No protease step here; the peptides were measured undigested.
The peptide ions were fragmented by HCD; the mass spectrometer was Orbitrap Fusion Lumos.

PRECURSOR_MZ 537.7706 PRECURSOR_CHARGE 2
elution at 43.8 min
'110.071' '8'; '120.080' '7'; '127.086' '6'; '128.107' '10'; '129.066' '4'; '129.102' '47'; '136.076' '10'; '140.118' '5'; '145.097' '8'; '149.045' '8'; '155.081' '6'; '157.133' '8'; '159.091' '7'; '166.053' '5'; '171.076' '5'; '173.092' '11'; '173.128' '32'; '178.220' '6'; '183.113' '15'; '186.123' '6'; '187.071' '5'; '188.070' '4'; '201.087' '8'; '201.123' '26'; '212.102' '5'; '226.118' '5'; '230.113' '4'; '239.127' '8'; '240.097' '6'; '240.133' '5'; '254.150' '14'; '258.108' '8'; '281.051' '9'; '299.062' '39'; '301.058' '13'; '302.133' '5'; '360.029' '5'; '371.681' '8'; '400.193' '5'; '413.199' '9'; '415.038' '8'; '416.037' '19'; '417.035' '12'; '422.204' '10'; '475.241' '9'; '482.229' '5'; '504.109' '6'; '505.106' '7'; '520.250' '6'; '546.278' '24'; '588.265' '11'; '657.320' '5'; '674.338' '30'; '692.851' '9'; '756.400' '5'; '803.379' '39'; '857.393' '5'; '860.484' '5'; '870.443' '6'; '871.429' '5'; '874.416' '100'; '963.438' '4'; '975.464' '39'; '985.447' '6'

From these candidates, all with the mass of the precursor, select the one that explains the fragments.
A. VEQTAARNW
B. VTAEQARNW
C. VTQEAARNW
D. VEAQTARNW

Answer: B

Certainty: confident
Peak annotations: {"475.241": "y3", "546.278": "y4", "674.338": "y5", "803.379": "y6", "874.416": "y7", "975.464": "y8", "201.123": "b2", "756.400": "b7", "870.443": "b8", "857.393": "y7-NH3", "183.113": "b2-H2O", "254.150": "b3-H2O", "173.128": "a2", "145.097": "internal-TA-CO", "155.081": "internal-TA-H2O", "173.092": "internal-TA", "201.087": "internal-AE", "230.113": "internal-EQ-CO", "240.097": "internal-EQ-H2O", "258.108": "internal-EQ", "302.133": "internal-TAE", "159.091": "imm W"}